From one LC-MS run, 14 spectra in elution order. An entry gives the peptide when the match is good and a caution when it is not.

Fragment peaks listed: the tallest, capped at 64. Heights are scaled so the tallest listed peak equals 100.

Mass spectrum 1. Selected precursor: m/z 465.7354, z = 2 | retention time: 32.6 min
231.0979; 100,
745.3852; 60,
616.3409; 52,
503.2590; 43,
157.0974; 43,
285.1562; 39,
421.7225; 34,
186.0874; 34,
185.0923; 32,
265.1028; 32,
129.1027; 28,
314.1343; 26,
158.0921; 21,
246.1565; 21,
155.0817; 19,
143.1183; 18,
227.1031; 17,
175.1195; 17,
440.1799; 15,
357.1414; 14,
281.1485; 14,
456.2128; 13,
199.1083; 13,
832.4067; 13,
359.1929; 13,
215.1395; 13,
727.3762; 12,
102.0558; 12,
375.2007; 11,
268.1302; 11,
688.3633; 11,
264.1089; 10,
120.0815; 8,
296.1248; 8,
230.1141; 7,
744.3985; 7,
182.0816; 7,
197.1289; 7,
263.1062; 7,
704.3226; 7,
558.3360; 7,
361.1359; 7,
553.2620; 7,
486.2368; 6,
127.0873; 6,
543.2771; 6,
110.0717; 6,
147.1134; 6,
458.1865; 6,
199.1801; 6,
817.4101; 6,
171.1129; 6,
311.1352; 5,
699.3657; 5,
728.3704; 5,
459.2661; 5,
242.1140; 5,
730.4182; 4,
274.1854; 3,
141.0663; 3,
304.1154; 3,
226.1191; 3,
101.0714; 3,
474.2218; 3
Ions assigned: y1 (175.1195); y2 (246.1565); y3 (375.2007); y4 (503.2590); y5 (616.3409); y6 (745.3852); y7++ (421.7225); b2 (185.0923); b3 (314.1343); y1-NH3 (158.0921); y4-NH3 (486.2368); y6-H2O (727.3762); b3-H2O (296.1248); a2 (157.0974); imm Q (101.0714); imm E (102.0558)
Assignment: SPEIQEAR picked at isotope +1 [0.90]
Matched intensity: 40%
Order not shown by the fragments: none

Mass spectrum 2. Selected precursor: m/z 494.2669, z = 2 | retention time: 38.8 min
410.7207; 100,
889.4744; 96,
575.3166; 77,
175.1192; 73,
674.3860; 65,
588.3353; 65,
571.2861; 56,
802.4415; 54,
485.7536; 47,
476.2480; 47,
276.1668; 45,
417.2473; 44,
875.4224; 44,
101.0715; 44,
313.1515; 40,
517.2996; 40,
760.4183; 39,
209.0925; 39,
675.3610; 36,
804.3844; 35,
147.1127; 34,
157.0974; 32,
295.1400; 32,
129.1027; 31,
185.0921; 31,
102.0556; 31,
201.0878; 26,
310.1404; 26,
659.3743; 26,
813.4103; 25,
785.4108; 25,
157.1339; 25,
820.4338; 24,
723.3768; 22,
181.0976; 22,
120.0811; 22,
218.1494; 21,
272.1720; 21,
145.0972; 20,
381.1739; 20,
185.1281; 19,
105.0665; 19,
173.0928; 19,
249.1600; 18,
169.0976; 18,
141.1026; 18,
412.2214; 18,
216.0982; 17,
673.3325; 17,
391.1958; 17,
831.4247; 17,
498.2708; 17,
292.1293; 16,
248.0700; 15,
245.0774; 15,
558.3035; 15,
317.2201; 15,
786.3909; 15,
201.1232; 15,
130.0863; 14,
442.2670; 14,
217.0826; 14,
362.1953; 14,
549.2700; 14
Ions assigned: y1 (147.1127); y2 (218.1494); y3 (317.2201); y5 (517.2996); y6 (588.3353); y7 (659.3743); y8 (760.4183); y1-H2O (129.1027); y1-NH3 (130.0863); y2-NH3 (201.1232); b2-H2O (209.0925); b3-H2O (310.1404); b4-H2O (381.1739); a1 (102.0556)
Assignment: EPTAAAEVAK picked at isotope +1 [0.90]
Matched intensity: 21%
Order not shown by the fragments: E1-P2, A6-E7
Apparently also in the isolation window: PSQVVAETR, charge 2, m/z 493.77; its peaks: y1 (175.1192); b2 (185.0921); y2 (276.1668); b3 (313.1515); b4 (412.2214); y4 (476.2480); y5 (575.3166); y6 (674.3860); y7 (802.4415); y8 (889.4744)

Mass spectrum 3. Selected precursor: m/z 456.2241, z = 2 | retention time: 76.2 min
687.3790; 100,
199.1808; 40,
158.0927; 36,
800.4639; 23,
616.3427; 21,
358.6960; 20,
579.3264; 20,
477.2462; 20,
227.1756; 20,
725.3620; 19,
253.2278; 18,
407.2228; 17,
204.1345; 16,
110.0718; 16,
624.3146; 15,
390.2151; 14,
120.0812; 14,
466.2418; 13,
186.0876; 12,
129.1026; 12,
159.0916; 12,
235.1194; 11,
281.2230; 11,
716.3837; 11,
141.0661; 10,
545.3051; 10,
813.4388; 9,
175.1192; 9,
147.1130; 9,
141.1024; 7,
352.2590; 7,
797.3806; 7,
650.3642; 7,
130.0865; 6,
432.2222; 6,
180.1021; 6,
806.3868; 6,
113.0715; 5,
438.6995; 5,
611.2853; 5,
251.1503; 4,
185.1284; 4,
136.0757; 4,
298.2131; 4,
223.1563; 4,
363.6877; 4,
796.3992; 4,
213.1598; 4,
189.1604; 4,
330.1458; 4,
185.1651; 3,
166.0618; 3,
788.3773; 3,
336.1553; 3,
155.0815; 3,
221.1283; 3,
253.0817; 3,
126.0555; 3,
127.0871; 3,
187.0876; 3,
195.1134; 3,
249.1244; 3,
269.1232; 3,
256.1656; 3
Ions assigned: y1 (147.1130); y2 (204.1345); y3 (390.2151); y4 (477.2462); y5 (624.3146); y6 (725.3620); y7 (796.3992); b2 (186.0876); y1-H2O (129.1026); y1-NH3 (130.0865); b3-H2O (269.1232); a2 (158.0927); int TFS (336.1553); imm F (120.0812); imm W (159.0916)
Assignment: NATFSWGK picked at isotope +1 [0.99]
Matched intensity: 27%
Order not shown by the fragments: none

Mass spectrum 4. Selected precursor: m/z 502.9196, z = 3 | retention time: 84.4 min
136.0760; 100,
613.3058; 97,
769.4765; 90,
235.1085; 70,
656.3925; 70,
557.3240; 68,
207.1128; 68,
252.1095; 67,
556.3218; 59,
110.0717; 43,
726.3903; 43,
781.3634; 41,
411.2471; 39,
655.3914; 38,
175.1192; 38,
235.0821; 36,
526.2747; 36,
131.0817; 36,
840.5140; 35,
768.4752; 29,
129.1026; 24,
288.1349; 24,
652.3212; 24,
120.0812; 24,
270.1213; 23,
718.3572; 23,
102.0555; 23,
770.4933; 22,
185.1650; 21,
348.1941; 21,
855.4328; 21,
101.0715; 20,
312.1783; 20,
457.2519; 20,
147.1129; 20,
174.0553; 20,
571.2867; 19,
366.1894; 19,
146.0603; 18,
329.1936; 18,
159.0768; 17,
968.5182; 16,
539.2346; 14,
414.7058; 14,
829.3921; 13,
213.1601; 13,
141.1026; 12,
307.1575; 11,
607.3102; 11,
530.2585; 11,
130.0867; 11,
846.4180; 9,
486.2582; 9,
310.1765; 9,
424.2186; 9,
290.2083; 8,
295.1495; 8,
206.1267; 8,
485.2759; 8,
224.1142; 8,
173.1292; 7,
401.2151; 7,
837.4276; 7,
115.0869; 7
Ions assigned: y1 (175.1192); y2 (312.1783); y3 (411.2471); y3++ (206.1267); y4 (526.2747); y5 (613.3058); y5++ (307.1575); y6 (726.3903); y7 (855.4328); y8 (968.5182); b2 (252.1095); b4 (539.2346); b4++ (270.1213); b5 (652.3212); b6 (781.3634); y2-NH3 (295.1495); y7-H2O (837.4276); y9-NH3++ (571.2867); b2-NH3 (235.0821); a2 (224.1142); int PW[Trp->Kynurenin]LE (530.2585); imm E (102.0555); imm H (110.0717)
Assignment: NHPW[Trp->Kynurenin]LELSDVHR [0.90]
Matched intensity: 37%
Order not shown by the fragments: N1-H2, P3-W4

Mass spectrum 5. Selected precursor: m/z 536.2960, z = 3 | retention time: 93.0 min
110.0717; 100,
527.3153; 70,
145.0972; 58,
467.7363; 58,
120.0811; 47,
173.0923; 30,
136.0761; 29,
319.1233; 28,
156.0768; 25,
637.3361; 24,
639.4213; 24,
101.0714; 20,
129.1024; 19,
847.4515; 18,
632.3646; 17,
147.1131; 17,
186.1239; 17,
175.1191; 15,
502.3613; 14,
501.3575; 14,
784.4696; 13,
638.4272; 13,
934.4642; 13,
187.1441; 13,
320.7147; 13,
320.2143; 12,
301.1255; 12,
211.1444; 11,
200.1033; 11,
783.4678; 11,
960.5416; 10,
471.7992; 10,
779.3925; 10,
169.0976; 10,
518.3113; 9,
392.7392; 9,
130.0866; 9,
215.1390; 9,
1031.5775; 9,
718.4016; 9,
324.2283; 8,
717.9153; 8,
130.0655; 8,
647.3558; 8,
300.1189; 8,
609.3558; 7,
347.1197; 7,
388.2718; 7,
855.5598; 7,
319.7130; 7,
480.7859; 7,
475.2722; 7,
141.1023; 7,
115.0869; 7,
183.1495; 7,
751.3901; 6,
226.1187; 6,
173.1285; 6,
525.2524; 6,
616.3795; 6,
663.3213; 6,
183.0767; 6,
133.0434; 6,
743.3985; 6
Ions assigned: y1 (147.1131); y6 (632.3646); y9 (960.5416); y10 (1031.5775); y13++ (717.9153); b2 (173.0923); b6 (647.3558); y1-H2O (129.1024); y1-NH3 (130.0866); b3-H2O (226.1187); a2 (145.0972); int AAFK[Carbamidomethyl] (475.2722); imm Q (101.0714); imm F (120.0811)
Assignment: TAAFK[Carbamidomethyl]AISQGVETVK [0.40]

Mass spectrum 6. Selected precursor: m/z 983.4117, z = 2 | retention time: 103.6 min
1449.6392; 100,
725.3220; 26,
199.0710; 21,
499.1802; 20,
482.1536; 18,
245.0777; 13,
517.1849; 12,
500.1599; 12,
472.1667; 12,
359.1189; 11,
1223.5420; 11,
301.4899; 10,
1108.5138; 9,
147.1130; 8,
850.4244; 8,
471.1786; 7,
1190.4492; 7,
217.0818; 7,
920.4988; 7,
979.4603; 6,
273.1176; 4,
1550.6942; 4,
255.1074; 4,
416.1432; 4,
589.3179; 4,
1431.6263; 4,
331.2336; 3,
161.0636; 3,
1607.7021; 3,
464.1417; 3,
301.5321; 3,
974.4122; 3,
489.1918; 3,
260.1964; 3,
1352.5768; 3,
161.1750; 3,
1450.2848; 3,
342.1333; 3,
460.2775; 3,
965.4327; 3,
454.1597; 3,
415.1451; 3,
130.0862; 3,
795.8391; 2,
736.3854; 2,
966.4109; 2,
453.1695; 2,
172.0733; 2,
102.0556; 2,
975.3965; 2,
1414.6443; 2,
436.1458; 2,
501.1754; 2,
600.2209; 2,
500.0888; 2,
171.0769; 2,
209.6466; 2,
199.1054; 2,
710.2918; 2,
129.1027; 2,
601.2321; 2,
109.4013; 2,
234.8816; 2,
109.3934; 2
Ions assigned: y1 (147.1130); y2 (260.1964); y3 (331.2336); y4 (460.2775); y5 (589.3179); y6 (736.3854); y7 (850.4244); y8 (979.4603); y9 (1108.5138); y10 (1223.5420); y11 (1352.5768); y12 (1449.6392); y12++ (725.3220); y13 (1550.6942); y14 (1607.7021); b2 (245.0777); b3 (359.1189); b4 (416.1432); b5 (517.1849); y1-H2O (129.1027); y1-NH3 (130.0862); y12-H2O (1431.6263); y14-NH3++ (795.8391); b5-H2O (499.1802); b5-NH3 (500.1599); a2 (217.0818); a5 (489.1918); p-H2O++ (974.4122); int NG (172.0733); int TP (199.1054); int NGT-H2O (255.1074); int NGT (273.1176); imm E (102.0556)
Assignment: N[Deamidated]ENGTPEDEENFEEAIK [0.85]; alternatively NEN[Deamidated]GTPEDEENFEEAIK [0.10]
Matched intensity: 69%
Order not shown by the fragments: N1-E2

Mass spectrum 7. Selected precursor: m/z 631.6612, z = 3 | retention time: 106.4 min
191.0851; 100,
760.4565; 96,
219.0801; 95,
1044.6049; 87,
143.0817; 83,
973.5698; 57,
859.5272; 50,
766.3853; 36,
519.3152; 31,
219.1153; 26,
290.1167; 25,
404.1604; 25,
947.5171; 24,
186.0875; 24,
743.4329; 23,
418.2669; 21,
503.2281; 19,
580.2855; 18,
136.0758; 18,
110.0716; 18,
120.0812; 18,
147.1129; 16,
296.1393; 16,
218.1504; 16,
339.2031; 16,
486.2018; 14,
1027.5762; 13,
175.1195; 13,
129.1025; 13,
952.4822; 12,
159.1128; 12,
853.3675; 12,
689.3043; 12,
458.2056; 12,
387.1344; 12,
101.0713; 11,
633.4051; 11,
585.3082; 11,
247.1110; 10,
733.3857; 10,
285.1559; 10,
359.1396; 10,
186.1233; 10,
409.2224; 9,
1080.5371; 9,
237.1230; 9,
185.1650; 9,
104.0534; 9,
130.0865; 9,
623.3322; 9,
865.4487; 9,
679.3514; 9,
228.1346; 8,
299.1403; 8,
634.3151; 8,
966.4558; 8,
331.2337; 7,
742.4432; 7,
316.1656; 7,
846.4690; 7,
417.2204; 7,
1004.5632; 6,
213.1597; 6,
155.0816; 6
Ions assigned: y1 (175.1195); y3 (417.2204); y4 (580.2855); y5 (679.3514); y6 (766.3853); y7 (865.4487); y8 (952.4822); y9 (1080.5371); b2 (247.1110); b5 (585.3082); a2 (219.1153); a3 (316.1656); imm Q (101.0713); imm M (104.0534); imm Y (136.0758)
Assignment: M[Oxidation]VPLQVQQSVSVYNQR picked at isotope +1 [0.90]
Matched intensity: 15%
Order not shown by the fragments: M1-V2, P3-Q5, V6-Q7, N14-Q15

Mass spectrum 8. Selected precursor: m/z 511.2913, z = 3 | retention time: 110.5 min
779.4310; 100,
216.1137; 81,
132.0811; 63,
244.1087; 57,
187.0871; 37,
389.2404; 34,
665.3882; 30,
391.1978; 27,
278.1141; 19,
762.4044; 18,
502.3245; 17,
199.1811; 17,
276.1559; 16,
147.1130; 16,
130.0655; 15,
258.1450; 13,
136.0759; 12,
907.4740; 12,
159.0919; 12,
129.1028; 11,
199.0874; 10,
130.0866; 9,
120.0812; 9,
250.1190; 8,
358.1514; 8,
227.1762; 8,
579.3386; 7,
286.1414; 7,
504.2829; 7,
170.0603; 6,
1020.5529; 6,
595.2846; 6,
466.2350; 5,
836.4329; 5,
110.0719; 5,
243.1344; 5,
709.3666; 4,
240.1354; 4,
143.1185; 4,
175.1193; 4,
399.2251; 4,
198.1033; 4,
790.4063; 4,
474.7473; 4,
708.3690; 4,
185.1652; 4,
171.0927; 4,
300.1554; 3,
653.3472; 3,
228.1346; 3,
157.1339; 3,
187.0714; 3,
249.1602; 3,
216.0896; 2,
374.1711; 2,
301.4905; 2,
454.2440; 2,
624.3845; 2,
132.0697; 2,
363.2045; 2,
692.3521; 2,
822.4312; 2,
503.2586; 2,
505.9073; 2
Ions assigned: y1 (175.1193); y4 (579.3386); y5 (708.3690); y6 (836.4329); y7 (907.4740); y7++ (454.2440); y8 (1020.5529); y11++ (653.3472); b2 (227.1762); a2 (199.1811); imm H (110.0719)
Assignment: ILDAVIAQEPLH[Carbamidomethyl]R [0.35]

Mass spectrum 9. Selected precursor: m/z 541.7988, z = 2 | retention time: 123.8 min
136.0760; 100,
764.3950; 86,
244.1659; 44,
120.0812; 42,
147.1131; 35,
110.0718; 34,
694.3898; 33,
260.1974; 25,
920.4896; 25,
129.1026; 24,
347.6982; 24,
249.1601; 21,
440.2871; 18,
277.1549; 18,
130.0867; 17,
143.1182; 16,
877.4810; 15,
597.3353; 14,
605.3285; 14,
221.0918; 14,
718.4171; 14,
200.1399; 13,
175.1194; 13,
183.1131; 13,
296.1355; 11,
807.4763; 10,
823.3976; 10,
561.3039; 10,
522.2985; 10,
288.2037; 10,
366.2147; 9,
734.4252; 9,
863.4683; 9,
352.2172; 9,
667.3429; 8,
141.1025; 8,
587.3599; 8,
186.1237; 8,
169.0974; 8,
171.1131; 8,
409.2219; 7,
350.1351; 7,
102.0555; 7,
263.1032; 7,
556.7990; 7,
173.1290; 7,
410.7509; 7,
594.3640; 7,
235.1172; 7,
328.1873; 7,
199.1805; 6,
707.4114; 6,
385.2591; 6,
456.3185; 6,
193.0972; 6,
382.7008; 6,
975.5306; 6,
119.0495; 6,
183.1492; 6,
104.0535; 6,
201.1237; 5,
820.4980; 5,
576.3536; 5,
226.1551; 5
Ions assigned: y1 (147.1131); y2 (260.1974); y4 (522.2985); y5 (707.4114); y6 (820.4980); y6++ (410.7509); b2 (263.1032); b4 (561.3039); b6 (823.3976); y1-H2O (129.1026); y1-NH3 (130.0867); imm F (120.0812)
Assignment: FDIK[Carbamidomethyl]FDIK [0.75]

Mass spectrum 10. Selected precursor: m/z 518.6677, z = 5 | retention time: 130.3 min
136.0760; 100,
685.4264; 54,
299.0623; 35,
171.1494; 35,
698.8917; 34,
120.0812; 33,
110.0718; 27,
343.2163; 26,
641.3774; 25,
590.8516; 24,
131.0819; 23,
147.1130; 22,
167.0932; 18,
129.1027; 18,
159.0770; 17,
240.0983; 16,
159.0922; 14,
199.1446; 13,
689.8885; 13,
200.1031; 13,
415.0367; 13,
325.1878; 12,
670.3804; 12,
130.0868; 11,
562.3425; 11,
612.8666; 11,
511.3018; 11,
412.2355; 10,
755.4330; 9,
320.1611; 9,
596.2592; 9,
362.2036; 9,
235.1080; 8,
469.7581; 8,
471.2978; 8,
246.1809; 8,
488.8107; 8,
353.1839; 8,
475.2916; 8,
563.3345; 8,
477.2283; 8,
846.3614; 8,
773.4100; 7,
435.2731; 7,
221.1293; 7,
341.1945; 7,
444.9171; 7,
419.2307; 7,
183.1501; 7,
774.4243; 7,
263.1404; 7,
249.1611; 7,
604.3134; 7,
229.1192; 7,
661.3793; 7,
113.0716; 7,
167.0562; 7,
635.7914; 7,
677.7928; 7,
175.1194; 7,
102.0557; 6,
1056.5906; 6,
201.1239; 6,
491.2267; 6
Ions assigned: y1 (147.1130); y2 (341.1945); y3 (412.2355); y4 (511.3018); y8++ (488.8107); y10++ (590.8516); y11++ (641.3774); y12++ (698.8917); y13++ (755.4330); b2 (159.0770); y1-H2O (129.1027); y1-NH3 (130.0868); y12-H2O++ (689.8885); a2 (131.0819); int LD-CO (201.1239); int LD (229.1192); imm E (102.0557); imm H (110.0718); imm F (120.0812); imm Y (136.0760)
Assignment: ASDELHYTYLDTFGRPVIVAH[Carbamidomethyl]K [0.40]

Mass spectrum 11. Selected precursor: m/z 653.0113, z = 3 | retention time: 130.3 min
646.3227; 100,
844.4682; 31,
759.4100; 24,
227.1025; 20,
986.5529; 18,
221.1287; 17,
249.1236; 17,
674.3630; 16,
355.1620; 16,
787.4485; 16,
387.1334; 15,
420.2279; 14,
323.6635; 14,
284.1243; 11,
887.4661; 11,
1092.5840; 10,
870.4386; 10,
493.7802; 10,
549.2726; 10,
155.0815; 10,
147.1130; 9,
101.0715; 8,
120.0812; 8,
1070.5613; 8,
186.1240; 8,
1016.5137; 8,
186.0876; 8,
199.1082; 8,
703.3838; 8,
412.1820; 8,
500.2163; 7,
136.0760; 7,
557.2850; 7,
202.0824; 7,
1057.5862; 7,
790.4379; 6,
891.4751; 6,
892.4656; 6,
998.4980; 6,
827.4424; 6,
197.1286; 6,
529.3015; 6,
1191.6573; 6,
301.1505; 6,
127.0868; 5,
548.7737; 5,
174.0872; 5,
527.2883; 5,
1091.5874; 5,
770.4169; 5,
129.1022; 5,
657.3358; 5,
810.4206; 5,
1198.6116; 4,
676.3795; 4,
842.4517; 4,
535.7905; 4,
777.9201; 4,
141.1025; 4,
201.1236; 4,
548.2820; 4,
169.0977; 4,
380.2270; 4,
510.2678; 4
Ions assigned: y1 (147.1130); y3 (420.2279); y4 (549.2726); y5 (646.3227); y5++ (323.6635); y6 (759.4100); y7 (887.4661); y8 (1016.5137); y9++ (557.2850); b2 (186.0876); b5 (527.2883); b6 (674.3630); b7 (787.4485); b8 (844.4682); b10 (1070.5613); b10++ (535.7905); b11 (1198.6116); y1-H2O (129.1022); y7-NH3 (870.4386); y8-H2O (998.4980); y9-H2O++ (548.2820); y9-NH3++ (548.7737); b5-NH3 (510.2678); b6-NH3 (657.3358); b7-NH3 (770.4169); b8-NH3 (827.4424); int GP-CO (127.0868); int GP (155.0815); int PE-CO (199.1082); int PE (227.1025); int GPE (284.1243); int PEQ (355.1620); int PEC[Carbamidomethyl] (387.1334); int GPEQ (412.1820); int LPEC[Carbamidomethyl] (500.2163); imm Q (101.0715); imm F (120.0812)
Assignment: ANVK[Carbamidomethyl]GFLGPEQLPEC[Carbamidomethyl]LK [0.70]

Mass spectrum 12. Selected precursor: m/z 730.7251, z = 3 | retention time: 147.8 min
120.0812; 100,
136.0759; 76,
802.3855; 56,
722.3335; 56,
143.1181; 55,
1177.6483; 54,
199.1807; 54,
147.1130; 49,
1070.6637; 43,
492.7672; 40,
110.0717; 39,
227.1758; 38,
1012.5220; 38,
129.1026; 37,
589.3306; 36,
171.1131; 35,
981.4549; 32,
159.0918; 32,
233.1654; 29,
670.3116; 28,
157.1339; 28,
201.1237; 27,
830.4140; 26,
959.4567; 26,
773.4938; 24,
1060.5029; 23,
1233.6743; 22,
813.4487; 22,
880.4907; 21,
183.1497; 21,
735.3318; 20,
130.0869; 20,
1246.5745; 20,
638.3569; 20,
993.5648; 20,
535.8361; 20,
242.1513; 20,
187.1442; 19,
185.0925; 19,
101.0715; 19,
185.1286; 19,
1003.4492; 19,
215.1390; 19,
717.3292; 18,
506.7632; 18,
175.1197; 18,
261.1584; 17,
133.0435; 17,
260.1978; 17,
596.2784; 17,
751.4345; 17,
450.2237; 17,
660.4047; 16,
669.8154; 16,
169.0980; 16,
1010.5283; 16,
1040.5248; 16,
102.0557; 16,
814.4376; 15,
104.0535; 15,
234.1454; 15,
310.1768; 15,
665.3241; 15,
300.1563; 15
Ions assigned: y1 (147.1130); y2 (234.1454); y6 (638.3569); y7 (751.4345); y9 (993.5648); y11 (1177.6483); y11++ (589.3306); b2 (171.1131); b3 (300.1563); b6 (665.3241); b7 (802.3855); b8++ (450.2237); b9 (1012.5220); b9++ (506.7632); y1-H2O (129.1026); y1-NH3 (130.0869); a2 (143.1181); imm E (102.0557); imm H (110.0717); imm F (120.0812)
Assignment: AVEVHEHPLPSLELSVAFSK picked at isotope +1 [0.99]
Matched intensity: 38%
Order not shown by the fragments: A1-V2, V4-E6, P10-S11, L12-E13, S15-F18

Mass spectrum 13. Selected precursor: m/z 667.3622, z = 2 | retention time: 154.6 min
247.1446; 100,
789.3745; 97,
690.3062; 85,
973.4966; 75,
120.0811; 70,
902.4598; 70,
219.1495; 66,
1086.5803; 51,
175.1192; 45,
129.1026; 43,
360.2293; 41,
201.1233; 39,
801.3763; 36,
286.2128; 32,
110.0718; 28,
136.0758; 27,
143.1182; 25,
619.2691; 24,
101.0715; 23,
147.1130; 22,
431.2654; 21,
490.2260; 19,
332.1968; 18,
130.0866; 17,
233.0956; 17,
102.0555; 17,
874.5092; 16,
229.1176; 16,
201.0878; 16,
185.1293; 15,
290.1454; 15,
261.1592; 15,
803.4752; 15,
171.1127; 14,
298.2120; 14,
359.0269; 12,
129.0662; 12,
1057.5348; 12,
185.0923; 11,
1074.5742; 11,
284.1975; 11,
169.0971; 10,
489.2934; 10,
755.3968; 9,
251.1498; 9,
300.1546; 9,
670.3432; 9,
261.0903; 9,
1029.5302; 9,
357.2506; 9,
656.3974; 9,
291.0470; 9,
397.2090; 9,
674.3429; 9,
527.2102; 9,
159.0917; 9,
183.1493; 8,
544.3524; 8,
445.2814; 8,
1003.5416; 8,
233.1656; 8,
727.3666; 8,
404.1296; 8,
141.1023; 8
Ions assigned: y1 (175.1192); y2 (290.1454); y4 (490.2260); y5 (619.2691); y6 (690.3062); y7 (789.3745); y8 (902.4598); y9 (973.4966); y10 (1086.5803); b2 (247.1446); b3 (360.2293); b4 (431.2654); b5 (544.3524); a2 (219.1495); int VA-CO (143.1182); int VA (171.1127); int LA (185.1293); int AE (201.0878); int FL-CO (233.1656); int FL (261.1592); int ALV (284.1975); int LAL (298.2120); int VAE (300.1546); int FLA (332.1968); int FLAL (445.2814); imm E (102.0555); imm F (120.0811)
Assignment: VFLALVAEAEDR picked at isotope +1 [0.99]
Matched intensity: 63%
Order not shown by the fragments: V1-F2, A9-E10

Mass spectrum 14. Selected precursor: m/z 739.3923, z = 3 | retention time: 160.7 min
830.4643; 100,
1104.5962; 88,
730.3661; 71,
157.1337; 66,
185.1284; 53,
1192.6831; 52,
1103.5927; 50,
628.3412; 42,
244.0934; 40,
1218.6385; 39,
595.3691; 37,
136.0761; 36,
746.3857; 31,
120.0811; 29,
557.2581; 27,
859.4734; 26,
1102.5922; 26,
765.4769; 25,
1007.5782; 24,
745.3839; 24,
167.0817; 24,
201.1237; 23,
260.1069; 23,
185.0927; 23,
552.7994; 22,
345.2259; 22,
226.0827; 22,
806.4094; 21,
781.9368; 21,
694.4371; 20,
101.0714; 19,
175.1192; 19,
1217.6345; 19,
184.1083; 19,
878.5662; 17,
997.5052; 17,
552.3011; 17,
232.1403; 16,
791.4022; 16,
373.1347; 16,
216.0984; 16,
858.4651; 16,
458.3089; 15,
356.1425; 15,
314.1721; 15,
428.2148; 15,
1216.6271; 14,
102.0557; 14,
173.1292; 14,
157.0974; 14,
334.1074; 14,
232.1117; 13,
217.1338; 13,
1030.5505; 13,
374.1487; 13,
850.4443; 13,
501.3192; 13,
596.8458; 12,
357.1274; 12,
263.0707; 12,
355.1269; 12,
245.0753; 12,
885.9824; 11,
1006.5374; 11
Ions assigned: y1 (175.1192); y2 (232.1403); y3 (345.2259); y4 (458.3089); y5 (595.3691); y6 (694.4371); y7 (765.4769); y8 (878.5662); y11 (1192.6831); y11++ (596.8458); y15++ (781.9368); y16++ (830.4643); b2 (185.1284); b3 (314.1721); b4 (428.2148); b5 (557.2581); y17-H2O++ (885.9824); a2 (157.1337); int ENE-H2O (355.1269); int ENE (373.1347); imm Q (101.0714); imm E (102.0557)
Assignment: ALENEPSPSVGQELAVHILGR [0.99]
Matched intensity: 38%
Cleavage: one end was not made by the enzyme
Order not shown by the fragments: A1-L2, S7-V10, G11-E13

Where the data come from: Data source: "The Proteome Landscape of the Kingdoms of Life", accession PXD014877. Experimental condition: organism: Gallus gallus; fraction: high-pH fraction 7. Proteins were proteolysed with trypsin. The measurements used Q Exactive as the mass spectrometer and HCD for fragmentation.